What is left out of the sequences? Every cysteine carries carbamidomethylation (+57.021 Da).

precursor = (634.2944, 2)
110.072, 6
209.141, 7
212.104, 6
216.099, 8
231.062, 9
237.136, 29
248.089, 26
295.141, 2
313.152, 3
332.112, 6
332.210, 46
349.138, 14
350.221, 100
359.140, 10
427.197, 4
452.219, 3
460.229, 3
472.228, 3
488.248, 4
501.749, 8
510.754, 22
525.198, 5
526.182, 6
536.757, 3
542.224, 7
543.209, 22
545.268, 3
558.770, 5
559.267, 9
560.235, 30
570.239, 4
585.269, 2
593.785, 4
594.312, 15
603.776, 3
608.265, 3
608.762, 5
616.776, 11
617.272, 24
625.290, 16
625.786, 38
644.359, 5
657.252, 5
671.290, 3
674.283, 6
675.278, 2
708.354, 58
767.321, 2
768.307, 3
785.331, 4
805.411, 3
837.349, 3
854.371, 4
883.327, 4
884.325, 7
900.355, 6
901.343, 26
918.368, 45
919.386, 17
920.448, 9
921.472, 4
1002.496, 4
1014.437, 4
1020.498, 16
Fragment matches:
110.072 → imm H
209.141 → a2
212.104 → NP internal
216.099 → NT internal
231.062 → y2-NH3
237.136 → b2
248.089 → y2
295.141 → PNT-H2O internal
313.152 → PNT internal
332.112 → y3-NH3
332.210 → b3-H2O
349.138 → y3
350.221 → b3
359.140 → PM[+15.9949]N internal
427.197 → NPNT internal
460.229 → b8^2+
472.228 → IPM[+15.9949]N internal
501.749 → b9-H2O^2+
510.754 → b9^2+
542.224 → y5-H2O
543.209 → y5-NH3
558.770 → b10-H2O^2+
559.267 → b10-NH3^2+
560.235 → y5
570.239 → PM[+15.9949]NPN internal
594.312 → b5
625.290 → parent-H2O^2+
625.786 → parent-NH3^2+
644.359 → b6-CH4SO
657.252 → y6-NH3
671.290 → PM[+15.9949]NPNT internal
674.283 → y6
708.354 → b6
805.411 → b7
854.371 → y8-CH4SO
900.355 → y8-H2O
901.343 → y8-NH3
918.368 → y8
1002.496 → b9-H2O
1020.498 → b9
Proposed peptide: HVIPM[+15.9949]NPNTND (confident)
Calculated monoisotopic mass: 1266.5663 Da
Error: +6.3 ppm
Explained intensity: 82%
Bond coverage: 7 of 10
Source protein: Plastin-2 (LCP1, P13796)
Position in protein: 142-152
Precursor neutral mass: 1266.574 Da
Residues whose order the peaks leave open: H1-V2, P4-M5, N10-D11

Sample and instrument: Organism of origin: Homo sapiens. Fragmentation type: HCD.